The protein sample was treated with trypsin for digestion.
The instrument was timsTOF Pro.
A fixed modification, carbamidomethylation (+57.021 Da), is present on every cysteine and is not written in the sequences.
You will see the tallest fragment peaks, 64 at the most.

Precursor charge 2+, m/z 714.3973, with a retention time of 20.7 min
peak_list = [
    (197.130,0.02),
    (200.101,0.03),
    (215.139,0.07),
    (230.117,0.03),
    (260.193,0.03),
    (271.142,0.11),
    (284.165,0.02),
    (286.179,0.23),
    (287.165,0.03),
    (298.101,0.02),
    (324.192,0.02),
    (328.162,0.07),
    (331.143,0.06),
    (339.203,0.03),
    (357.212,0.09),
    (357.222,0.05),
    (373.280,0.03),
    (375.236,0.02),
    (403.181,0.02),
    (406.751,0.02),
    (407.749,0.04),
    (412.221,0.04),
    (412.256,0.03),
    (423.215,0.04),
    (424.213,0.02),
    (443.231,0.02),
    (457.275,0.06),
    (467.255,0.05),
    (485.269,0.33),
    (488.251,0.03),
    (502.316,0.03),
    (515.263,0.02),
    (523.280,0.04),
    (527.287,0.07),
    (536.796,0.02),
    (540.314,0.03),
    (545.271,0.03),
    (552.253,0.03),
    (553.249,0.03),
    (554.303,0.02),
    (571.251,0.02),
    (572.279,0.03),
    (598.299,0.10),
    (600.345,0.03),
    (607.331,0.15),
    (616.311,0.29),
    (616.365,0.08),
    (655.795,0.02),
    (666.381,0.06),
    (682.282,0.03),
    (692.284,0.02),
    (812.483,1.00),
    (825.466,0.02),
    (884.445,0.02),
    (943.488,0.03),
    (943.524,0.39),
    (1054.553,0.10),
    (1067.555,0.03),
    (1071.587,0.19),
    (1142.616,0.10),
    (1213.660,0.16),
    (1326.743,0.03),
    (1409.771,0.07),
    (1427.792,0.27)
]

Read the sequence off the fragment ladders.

Precursor at m/z 714.3973 and 2+, hence neutral mass 1426.780 Da.

The y series goes from the C-terminus, and its starting value is water plus a proton (19.018):
y2 260.193: +241.175 = a mass that would fit K + L/I
y3 373.280: +113.087 = L/I
y4 502.316: +129.036 = E
y5 616.365: +114.049 = N
y7 812.483: +196.118 = a mass that would fit P + V
y8 943.524: +131.041 = M
y9 1071.587: +128.063 = Q
y10 1142.616: +71.029 = A
y11 1213.660: +71.044 = A
y12 1326.743: +113.083 = L/I
Difference between MH+ and the last y ion: 101.04 = T

b ladder as read from the N-terminus, with a proton (1.007) as the base:
b2 215.139: +214.132 = a mass that would fit L/I + T
b3 286.179: +71.040 = A
b4 357.212: +71.033 = A
b5 485.269: +128.057 = Q
b6 616.311: +131.042 = M

These singly charged ions give only part of the sequence: TLAAQM[196.118 Da]NEL[241.175 Da]. Mass does not tell L from I, so L stands for either.

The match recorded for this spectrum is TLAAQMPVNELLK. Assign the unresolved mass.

- PV: calculated 196.121, observed 196.118
- LK: calculated 241.179, observed 241.175
Whole peptide: calculated 1426.785 Da, measured 1426.780.

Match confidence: 0.99
Peak assignments: 260.193 = y2 +LK | 373.280 = y3 +L | 502.316 = y4 +E | 616.365 = y5 +N | 812.483 = y7 +PV | 406.751 = y7++ | 943.524 = y8 +M | 1071.587 = y9 +Q | 1142.616 = y10 +A | 1213.660 = y11 +A | 607.331 = y11++ | 1326.743 = y12 +L | 215.139 = b2 +TL | 286.179 = b3 +A | 357.212 = b4 +A | 485.269 = b5 +Q | 616.311 = b6 +M | 1054.553 = y9-NH3 | 527.287 = y9-H2O++ | 197.130 = b2-H2O | 339.203 = b4-H2O | 467.255 = b5-H2O | 598.299 = b6-H2O | 457.275 = a5 | 1427.792 = precursor | 200.101 = internal-AQ | 271.142 = internal-AAQ | 331.143 = internal-AQM | 666.381 = internal-PVNELL